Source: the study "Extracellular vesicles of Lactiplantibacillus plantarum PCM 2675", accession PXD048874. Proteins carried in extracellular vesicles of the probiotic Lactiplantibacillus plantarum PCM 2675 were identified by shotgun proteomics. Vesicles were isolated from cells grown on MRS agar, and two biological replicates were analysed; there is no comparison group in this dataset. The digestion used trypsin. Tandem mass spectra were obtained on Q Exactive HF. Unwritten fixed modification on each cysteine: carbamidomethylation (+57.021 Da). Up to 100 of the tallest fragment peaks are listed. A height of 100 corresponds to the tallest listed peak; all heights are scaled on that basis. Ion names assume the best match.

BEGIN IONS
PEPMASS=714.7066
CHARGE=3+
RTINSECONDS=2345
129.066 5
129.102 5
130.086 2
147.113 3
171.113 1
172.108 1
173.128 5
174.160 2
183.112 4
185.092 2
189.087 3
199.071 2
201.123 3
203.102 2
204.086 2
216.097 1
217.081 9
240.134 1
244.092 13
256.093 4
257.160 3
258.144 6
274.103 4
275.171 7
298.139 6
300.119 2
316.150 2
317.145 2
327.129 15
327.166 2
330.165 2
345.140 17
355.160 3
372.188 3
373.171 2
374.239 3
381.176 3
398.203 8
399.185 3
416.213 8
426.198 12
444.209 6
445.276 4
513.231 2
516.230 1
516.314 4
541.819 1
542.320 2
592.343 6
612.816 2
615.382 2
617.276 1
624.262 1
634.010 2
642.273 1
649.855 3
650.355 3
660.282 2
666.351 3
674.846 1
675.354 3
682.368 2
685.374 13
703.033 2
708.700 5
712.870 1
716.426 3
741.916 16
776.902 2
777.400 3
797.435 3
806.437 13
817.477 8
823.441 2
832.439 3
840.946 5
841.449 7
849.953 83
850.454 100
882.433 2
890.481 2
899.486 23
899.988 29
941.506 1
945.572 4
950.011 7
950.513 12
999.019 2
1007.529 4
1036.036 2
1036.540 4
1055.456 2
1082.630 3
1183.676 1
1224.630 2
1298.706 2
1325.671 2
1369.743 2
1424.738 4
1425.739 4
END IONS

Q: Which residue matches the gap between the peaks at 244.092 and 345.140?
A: Observed difference: 101.048. Matching residue: threonine (T). Residue mass: 101.048.

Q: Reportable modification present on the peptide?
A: No, none.

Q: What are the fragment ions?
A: [(129.066, "b2"), (129.102, "y1-H2O"), (130.086, "y1-NH3"), (147.113, "y1"), (171.113, "internal VA"), (173.128, "internal TV-CO"), (183.112, "internal TV-H2O"), (185.092, "internal TT-H2O"), (189.087, "internal DT-CO"), (199.071, "internal DT-H2O"), (201.123, "internal TV"), (203.102, "internal TT"), (216.097, "a3"), (217.081, "internal DT"), (244.092, "b3"), (256.093, "internal GDT-H2O"), (257.160, "y2-H2O"), (258.144, "y2-NH3"), (274.103, "internal GDT"), (275.171, "y2"), (298.139, "internal DTV-H2O"), (316.150, "internal DTV"), (317.145, "a4"), (327.129, "b4-H2O"), (330.165, "internal SEI"), (345.140, "b4"), (373.171, "internal GDTV"), (374.239, "y3"), (416.213, "a5"), (426.198, "b5-H2O"), (444.209, "b5"), (445.276, "y4"), (513.231, "b6-H2O"), (516.314, "y5"), (541.819, "y10++"), (542.320, "y10++ isotope"), (592.343, "y11++"), (615.382, "y6"), (642.273, "b7-H2O"), (649.855, "y12++"), (650.355, "y12++ isotope"), (660.282, "b7"), (685.374, "y13++"), (708.700, "precursor-H2O+++"), (716.426, "y7"), (741.916, "y14++"), (797.435, "y15-H2O++"), (806.437, "y15++"), (817.477, "y8"), (840.946, "y16-H2O++"), (841.449, "y16-H2O++ isotope"), (849.953, "y16++"), (850.454, "y16++ isotope"), (890.481, "y17-H2O++"), (899.486, "y17++"), (899.988, "y17++ isotope"), (941.506, "y18-NH3++"), (945.572, "y9"), (950.011, "y18++"), (950.513, "y18++ isotope"), (999.019, "y19-NH3++"), (1007.529, "y19++"), (1036.036, "y20++"), (1036.540, "y20++ isotope"), (1082.630, "y10"), (1183.676, "y11"), (1298.706, "y12"), (1369.743, "y13")]

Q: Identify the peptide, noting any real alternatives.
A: AGDTVSEIADTHKTTVAAVQK
Estimated confidence: confident, 99%

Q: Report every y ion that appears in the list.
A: y1, y2, y3, y4, y5, y6, y7, y8, y9, y10, y11, y12, y13, y14, y15, y16, y17, y18, y19 and y20.

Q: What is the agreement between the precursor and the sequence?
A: The deviation from the calculated m/z of 714.7061 is +0.7 ppm.